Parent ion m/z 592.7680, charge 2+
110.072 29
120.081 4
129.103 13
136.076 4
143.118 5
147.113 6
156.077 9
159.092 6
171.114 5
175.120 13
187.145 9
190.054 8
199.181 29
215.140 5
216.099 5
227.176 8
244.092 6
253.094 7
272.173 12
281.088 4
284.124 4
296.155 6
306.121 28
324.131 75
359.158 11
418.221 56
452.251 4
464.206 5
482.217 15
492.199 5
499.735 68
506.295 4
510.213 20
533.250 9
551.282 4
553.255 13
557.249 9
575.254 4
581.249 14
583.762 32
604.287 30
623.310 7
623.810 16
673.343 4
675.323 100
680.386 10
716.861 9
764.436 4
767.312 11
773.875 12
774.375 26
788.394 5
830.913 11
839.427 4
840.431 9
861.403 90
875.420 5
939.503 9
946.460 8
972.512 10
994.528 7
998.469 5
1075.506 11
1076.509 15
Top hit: ADHWAADGWR, probability 0.99
Formula: C53H69N17O15
Mass error: +4.7 ppm
Organism: Homo sapiens
Precursor neutral mass: 1183.521 Da
Order not shown by the fragments: G8-W9
Fragment matches: 110.072 = immonium H, 159.092 = immonium W, 175.120 = y1+, 244.092 = internal-ADG, 253.094 = internal-DH, 306.121 = b3-H2O+, 324.131 = b3+, 418.221 = y3+, 482.217 = a4+, 492.199 = b4-H2O+, 499.735 = y8++, 510.213 = b4+, 533.250 = y4+, 553.255 = a5+, 557.249 = y9++, 581.249 = b5+, 583.762 = precursor-H2O++, 604.287 = y5+, 675.323 = y6+, 767.312 = b7+, 861.403 = y7+, 998.469 = y8+

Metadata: Species sampled: Homo sapiens. The experiment used HCD for fragmentation.